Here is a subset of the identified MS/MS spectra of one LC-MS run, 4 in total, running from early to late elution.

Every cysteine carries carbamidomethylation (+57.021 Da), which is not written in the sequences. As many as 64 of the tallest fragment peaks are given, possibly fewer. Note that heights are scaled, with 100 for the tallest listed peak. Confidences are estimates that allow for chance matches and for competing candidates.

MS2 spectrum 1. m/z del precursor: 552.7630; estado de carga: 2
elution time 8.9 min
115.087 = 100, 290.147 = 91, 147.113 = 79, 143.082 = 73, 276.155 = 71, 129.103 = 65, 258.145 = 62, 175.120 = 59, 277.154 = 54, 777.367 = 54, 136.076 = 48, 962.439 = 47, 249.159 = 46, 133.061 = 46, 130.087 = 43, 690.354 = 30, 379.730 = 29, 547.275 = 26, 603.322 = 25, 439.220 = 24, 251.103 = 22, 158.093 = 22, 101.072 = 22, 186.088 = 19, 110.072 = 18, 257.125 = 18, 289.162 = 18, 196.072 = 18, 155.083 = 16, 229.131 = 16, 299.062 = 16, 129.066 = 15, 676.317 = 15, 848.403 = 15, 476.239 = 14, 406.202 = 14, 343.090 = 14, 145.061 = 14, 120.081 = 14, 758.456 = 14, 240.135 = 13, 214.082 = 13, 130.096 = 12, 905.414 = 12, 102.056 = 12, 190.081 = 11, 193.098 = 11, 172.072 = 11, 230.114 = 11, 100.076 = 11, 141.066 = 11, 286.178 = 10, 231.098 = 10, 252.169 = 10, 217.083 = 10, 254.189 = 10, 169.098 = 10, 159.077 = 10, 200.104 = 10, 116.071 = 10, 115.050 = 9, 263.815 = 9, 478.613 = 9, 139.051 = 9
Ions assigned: {"147.113": "y1", "276.155": "y2", "476.239": "y4", "547.275": "y5", "676.317": "y6", "777.367": "y7", "848.403": "y8", "905.414": "y9", "962.439": "y10", "143.082": "b2", "200.104": "b3", "257.125": "b4", "129.103": "y1-H2O", "130.087": "y1-NH3", "258.145": "y2-H2O", "115.087": "a2", "229.131": "a4", "186.088": "AGG internal", "230.114": "GAT internal", "102.056": "immonium E"}
Top candidate: AAGGATEAAEEK (very high, 99%)
Elemental formula: C44H73N13O20 | Order taken from the database: A9-E10

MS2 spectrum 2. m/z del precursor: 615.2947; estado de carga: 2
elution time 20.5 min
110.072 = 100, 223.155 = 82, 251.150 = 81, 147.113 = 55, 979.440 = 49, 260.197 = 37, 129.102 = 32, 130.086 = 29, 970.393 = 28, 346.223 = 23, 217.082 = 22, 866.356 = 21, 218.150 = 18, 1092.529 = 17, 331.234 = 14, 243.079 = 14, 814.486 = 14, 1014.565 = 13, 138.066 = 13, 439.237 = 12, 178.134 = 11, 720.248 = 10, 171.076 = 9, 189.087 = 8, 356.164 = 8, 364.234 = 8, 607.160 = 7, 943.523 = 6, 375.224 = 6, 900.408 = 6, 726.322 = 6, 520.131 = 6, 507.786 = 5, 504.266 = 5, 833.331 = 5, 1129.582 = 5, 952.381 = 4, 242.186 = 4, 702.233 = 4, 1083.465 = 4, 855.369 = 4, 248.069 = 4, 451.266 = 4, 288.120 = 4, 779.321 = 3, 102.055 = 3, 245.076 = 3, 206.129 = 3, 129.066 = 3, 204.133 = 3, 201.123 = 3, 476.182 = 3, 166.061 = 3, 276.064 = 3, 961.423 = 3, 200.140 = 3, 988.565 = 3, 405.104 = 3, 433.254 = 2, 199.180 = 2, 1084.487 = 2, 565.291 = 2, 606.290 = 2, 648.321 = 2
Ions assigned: {"147.113": "y1", "260.197": "y2", "375.224": "y3", "504.266": "y4", "779.321": "y6", "866.356": "y7", "979.440": "y8", "1092.529": "y9", "251.150": "b2", "364.234": "b3", "451.266": "b4", "726.322": "b6", "855.369": "b7", "970.393": "b8", "129.102": "y1-H2O", "130.086": "y1-NH3", "242.186": "y2-H2O", "961.423": "y8-H2O", "346.223": "b3-H2O", "433.254": "b4-H2O", "952.381": "b8-H2O", "223.155": "a2", "606.290": "parent-H2O^2+", "201.123": "LS internal", "217.082": "DE-CO internal", "245.076": "DE internal", "248.069": "SC internal", "276.064": "CD internal", "405.104": "CDE internal", "476.182": "LSCD internal", "520.131": "CDED internal", "102.055": "immonium E", "110.072": "immonium H"}
Top candidate: HLLSCDEDIK (very high, 99%)
Elemental formula: C51H84N14O19S | Order taken from the database: C5-D6

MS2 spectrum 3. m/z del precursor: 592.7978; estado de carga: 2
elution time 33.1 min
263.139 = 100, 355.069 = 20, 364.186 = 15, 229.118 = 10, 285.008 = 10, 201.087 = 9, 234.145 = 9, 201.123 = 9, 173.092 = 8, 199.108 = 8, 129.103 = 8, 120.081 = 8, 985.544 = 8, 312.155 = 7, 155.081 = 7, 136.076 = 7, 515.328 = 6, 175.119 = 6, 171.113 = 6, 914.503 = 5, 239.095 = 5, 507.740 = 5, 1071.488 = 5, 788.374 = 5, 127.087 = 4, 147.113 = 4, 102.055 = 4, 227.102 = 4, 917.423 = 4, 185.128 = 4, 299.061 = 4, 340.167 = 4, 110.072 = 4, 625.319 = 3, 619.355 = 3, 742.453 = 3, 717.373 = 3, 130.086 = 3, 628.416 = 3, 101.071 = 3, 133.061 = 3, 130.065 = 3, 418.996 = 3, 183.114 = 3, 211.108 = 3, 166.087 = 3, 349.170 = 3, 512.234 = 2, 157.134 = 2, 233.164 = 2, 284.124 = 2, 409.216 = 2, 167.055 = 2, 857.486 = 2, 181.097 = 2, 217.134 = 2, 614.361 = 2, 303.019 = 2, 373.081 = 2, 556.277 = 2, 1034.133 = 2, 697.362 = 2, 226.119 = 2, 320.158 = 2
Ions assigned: {"147.113": "y1", "234.145": "y2", "349.170": "y3", "512.234": "y4", "625.319": "y5", "788.374": "y6", "917.423": "y7", "507.740": "y8^2+", "1071.488": "y9", "171.113": "b2", "129.103": "y1-H2O", "130.086": "y1-NH3", "102.055": "immonium E", "136.076": "immonium Y"}
Top candidate: IGPEYLYDSK (high, 90%)
Elemental formula: C55H81N11O18 | Order taken from the database: none

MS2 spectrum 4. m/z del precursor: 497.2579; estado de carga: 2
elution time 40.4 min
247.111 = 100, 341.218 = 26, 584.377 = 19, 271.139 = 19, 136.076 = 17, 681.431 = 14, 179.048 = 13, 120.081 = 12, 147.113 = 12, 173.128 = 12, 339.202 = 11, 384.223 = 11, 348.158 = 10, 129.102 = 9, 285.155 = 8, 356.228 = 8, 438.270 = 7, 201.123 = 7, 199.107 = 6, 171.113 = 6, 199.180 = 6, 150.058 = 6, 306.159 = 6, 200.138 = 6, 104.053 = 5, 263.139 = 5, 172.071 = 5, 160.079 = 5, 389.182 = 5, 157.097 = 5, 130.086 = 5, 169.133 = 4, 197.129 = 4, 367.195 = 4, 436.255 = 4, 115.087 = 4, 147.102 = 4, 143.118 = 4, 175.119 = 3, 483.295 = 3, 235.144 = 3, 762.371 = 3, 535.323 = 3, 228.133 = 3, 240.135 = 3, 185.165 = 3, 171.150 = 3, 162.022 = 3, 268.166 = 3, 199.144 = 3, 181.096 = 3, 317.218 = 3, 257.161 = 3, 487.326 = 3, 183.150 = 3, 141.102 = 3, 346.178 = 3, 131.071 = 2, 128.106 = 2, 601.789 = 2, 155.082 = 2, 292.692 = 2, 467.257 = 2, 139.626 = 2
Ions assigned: {"150.058": "y1", "247.111": "y2", "348.158": "y3", "157.097": "b2", "271.139": "b3", "384.223": "b4", "483.295": "b5", "367.195": "b4-NH3", "129.102": "a2", "356.228": "a4", "285.155": "GNI internal", "104.053": "immonium M", "136.076": "immonium Y"}
Top candidate: VGNIVYTPM (very high, 99%)
Elemental formula: C45H72N10O13S | Order taken from the database: V1-G2

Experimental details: Peptides were generated by digestion with trypsin. Instrument = Q Exactive HF; fragmentation = HCD.